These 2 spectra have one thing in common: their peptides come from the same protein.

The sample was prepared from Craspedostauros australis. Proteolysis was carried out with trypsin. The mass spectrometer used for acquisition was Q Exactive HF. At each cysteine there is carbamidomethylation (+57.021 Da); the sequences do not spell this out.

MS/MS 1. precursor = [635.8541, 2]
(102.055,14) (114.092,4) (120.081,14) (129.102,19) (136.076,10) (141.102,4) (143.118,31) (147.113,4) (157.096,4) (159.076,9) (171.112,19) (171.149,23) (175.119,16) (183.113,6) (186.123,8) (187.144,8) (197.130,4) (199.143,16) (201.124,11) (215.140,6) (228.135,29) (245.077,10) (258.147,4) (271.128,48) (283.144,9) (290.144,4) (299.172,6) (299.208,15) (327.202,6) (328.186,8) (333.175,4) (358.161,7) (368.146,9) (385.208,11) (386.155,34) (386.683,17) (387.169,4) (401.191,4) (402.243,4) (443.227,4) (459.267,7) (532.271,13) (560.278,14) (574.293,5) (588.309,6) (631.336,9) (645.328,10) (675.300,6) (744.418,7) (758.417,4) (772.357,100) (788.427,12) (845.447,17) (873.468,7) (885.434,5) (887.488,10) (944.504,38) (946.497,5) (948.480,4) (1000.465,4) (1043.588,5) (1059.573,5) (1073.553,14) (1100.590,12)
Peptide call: AVGVAEIVAQADK
How sure: 0.99
Marked peaks:
(102.055,14) [imm E] (114.092,4) [?] (120.081,14) [?] (129.102,19) [y(1)-H2O] (136.076,10) [?] (141.102,4) [?] (143.118,31) [a(2)] (147.113,4) [y(1)] (157.096,4) [?] (159.076,9) [?] (171.112,19) [b(2)] (171.149,23) [?] (175.119,16) [?] (183.113,6) [?] (186.123,8) [?] (187.144,8) [?] (197.130,4) [?] (199.143,16) [?] (201.124,11) [?] (215.140,6) [?] (228.135,29) [b(3)] (245.077,10) [?] (258.147,4) [?] (271.128,48) [?] (283.144,9) [?] (290.144,4) [?] (299.172,6) [VAQ internal] (299.208,15) [a(4)] (327.202,6) [b(4)] (328.186,8) [?] (333.175,4) [y(3)] (358.161,7) [?] (368.146,9) [?] (385.208,11) [?] (386.155,34) [?] (386.683,17) [?] (387.169,4) [?] (401.191,4) [?] (402.243,4) [?] (443.227,4) [y(4)-H2O] (459.267,7) [?] (532.271,13) [y(5)] (560.278,14) [?] (574.293,5) [?] (588.309,6) [?] (631.336,9) [y(6)] (645.328,10) [?] (675.300,6) [?] (744.418,7) [y(7)] (758.417,4) [?] (772.357,100) [?] (788.427,12) [?] (845.447,17) [?] (873.468,7) [y(8)] (885.434,5) [?] (887.488,10) [?] (944.504,38) [y(9)] (946.497,5) [?] (948.480,4) [?] (1000.465,4) [?] (1043.588,5) [y(10)] (1059.573,5) [?] (1073.553,14) [?] (1100.590,12) [y(11)]

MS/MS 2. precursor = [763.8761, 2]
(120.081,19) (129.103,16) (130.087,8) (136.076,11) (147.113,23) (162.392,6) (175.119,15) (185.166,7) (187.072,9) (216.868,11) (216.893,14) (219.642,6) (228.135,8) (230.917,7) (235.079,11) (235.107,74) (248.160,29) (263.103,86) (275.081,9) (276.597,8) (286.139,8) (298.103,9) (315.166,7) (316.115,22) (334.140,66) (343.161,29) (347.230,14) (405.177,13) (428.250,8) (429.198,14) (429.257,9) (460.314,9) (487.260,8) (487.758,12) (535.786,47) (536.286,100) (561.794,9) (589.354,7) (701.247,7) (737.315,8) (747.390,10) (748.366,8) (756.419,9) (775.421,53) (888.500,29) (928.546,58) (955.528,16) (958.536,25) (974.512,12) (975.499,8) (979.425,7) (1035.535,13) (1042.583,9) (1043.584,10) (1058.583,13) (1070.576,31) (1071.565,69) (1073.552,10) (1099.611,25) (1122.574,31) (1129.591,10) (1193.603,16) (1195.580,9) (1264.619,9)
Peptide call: DFAASM(+15.99)LGEELVTK
How sure: 0.99
Marked peaks:
(120.081,19) [imm F] (129.103,16) [y(1)-H2O] (130.087,8) [y(1)-NH3] (136.076,11) [?] (147.113,23) [y(1)] (162.392,6) [?] (175.119,15) [?] (185.166,7) [?] (187.072,9) [?] (216.868,11) [?] (216.893,14) [?] (219.642,6) [?] (228.135,8) [?] (230.917,7) [?] (235.079,11) [?] (235.107,74) [a(2)] (248.160,29) [y(2)] (263.103,86) [b(2)] (275.081,9) [?] (276.597,8) [?] (286.139,8) [?] (298.103,9) [GEE-H2O internal] (315.166,7) [?] (316.115,22) [GEE internal] (334.140,66) [b(3)] (343.161,29) [?] (347.230,14) [y(3)] (405.177,13) [b(4)] (428.250,8) [?] (429.198,14) [LGEE internal] (429.257,9) [?] (460.314,9) [y(4)] (487.260,8) [?] (487.758,12) [?] (535.786,47) [?] (536.286,100) [?] (561.794,9) [y(10)²⁺] (589.354,7) [y(5)] (701.247,7) [?] (737.315,8) [?] (747.390,10) [?] (748.366,8) [?] (756.419,9) [?] (775.421,53) [y(7)] (888.500,29) [y(8)] (928.546,58) [?] (955.528,16) [?] (958.536,25) [?] (974.512,12) [?] (975.499,8) [?] (979.425,7) [?] (1035.535,13) [y(9)] (1042.583,9) [?] (1043.584,10) [?] (1058.583,13) [?] (1070.576,31) [?] (1071.565,69) [?] (1073.552,10) [?] (1099.611,25) [?] (1122.574,31) [y(10)] (1129.591,10) [?] (1193.603,16) [y(11)] (1195.580,9) [?] (1264.619,9) [?]

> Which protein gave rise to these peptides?
Succinate--CoA ligase [ADP-forming] subunit beta, mitochondrial (CAUS1442_LOCUS14054, A0A6T6HZE5).

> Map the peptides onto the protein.
DFAASMLGEELVTK (112-125), AVGVAEIVAQADK (423-435).

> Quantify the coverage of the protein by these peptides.
27 of its 447 residues (6%).